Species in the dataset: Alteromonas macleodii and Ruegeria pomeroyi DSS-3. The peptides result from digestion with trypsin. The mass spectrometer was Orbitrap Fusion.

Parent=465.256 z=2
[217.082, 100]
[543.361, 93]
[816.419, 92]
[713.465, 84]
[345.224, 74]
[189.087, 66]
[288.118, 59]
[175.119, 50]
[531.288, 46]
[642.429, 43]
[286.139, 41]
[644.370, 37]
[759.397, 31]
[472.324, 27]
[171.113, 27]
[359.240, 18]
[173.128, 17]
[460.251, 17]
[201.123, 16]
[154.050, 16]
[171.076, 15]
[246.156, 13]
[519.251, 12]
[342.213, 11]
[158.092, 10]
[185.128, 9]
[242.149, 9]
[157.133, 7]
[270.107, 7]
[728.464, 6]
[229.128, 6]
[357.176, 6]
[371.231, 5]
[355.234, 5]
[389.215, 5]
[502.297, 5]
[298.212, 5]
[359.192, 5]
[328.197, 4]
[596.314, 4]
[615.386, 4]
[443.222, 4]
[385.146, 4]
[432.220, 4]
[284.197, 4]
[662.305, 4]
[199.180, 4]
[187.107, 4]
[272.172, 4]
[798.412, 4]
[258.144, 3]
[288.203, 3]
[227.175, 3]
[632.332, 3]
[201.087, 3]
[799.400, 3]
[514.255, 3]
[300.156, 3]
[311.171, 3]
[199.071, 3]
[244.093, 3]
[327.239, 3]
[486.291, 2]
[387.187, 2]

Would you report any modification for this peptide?
None.

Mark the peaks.
y1 (175.119) | y2 (288.203) | y3 (345.224) | y4 (460.251) | y5 (531.288) | y6 (644.370) | y7 (759.397) | y8 (816.419) | b2 (171.113) | b3 (286.139) | y1-NH3 (158.092) | y3-NH3 (328.197) | y4-NH3 (443.222) | y8-H2O (798.412) | y8-NH3 (799.400) | a3 (258.144) | int. ADG (244.093) | int. DLA (300.156) | int. GDLA (357.176)

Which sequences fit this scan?
IGDLADGIR (99%)
Probably co-isolated: SEAVAILAR (2+, m/z 465.27): b2 (217.082) | y2 (246.156) | b3 (288.118) | y3 (359.240) | b4 (387.187) | y4 (472.324) | y5 (543.361) | y6 (642.429) | y7 (713.465)